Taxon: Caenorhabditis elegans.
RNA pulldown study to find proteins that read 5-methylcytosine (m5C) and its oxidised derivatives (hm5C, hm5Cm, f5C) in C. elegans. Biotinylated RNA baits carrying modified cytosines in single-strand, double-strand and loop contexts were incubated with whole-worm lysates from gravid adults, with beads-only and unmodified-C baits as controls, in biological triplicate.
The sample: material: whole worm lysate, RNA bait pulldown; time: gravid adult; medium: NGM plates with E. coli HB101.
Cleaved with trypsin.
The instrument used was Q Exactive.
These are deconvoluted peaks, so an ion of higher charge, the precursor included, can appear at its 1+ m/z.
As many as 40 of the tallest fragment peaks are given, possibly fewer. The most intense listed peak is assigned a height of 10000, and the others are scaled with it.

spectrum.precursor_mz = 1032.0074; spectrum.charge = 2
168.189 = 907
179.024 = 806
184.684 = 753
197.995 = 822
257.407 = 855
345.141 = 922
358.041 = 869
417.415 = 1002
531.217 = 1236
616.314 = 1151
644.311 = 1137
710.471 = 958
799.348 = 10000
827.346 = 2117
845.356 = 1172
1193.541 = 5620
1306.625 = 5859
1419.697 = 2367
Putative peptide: QIC(+57.02)ELIKSAINDADSETR - tentative
Measured neutral mass: 2062.000 Da
Fragment assignments: 531.217 b4, 616.314 a5, 644.311 b5, 1306.625 y12, 1419.697 y13